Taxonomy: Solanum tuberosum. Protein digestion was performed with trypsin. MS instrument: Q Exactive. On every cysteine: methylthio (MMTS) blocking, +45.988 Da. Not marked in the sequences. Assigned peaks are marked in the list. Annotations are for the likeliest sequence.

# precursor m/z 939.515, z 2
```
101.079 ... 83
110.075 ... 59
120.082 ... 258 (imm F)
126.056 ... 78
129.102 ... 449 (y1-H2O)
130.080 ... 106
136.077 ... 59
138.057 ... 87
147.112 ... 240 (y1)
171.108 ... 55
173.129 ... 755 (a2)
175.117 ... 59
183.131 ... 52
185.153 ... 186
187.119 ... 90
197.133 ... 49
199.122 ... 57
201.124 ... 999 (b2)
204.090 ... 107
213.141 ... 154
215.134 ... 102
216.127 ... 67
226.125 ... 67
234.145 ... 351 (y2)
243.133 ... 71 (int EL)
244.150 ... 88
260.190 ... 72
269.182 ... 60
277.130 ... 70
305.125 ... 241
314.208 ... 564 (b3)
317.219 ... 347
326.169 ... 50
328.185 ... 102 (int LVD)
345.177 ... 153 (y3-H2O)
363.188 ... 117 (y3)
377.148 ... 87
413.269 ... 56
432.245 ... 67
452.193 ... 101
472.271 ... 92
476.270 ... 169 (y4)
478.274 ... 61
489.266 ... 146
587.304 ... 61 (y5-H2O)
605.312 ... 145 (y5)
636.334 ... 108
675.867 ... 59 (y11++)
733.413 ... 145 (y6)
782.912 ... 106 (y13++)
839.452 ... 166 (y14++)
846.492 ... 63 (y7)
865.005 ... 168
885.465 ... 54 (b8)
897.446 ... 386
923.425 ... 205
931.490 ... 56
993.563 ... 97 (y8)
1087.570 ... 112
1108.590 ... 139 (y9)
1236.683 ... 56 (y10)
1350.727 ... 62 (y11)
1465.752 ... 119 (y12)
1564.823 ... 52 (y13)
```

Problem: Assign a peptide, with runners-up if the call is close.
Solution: TVLVDNKDFLKELESK (confidence 0.99)